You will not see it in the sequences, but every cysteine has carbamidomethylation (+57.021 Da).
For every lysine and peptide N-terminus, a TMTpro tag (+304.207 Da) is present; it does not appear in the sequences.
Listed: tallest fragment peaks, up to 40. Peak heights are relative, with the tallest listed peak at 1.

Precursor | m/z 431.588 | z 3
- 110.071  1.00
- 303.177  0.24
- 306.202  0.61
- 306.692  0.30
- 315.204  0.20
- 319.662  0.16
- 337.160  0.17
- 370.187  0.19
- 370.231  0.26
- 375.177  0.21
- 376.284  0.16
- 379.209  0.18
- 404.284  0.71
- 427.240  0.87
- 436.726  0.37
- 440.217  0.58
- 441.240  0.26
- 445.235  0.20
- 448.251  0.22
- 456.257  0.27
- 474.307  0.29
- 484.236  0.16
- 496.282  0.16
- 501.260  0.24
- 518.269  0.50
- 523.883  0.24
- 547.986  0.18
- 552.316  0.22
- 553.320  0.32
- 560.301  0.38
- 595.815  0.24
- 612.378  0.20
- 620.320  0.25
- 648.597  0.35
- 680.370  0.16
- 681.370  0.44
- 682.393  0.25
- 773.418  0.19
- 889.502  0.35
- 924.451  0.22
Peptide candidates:
* VAHQLHQR (probable)
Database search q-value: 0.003
Species: Homo sapiens
Stretches of unproven order: A2-H3, L5-H6, Q7-R8
Ion assignments: 110.071 [immonium H]; 303.177 [y2]; 306.692 [b3^2]; 337.160 [internal AHQ]; 376.284 [a1]; 379.209 [internal HQL]; 404.284 [b1]; 436.726 [y7-17^2]; 445.235 [y7^2]; 553.320 [y4]; 612.378 [b3]; 681.370 [y5]

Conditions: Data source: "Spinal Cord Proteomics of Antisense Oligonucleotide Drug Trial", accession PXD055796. Sample origin: Homo sapiens. Sample conditions: run type: fraction series; material: spinal cord tissue; extract: high-pH reversed-phase peptide fraction; fraction: 86. Proteolysis was carried out with trypsin. Fragmentation was carried out by HCD, with Orbitrap Astral as the instrument.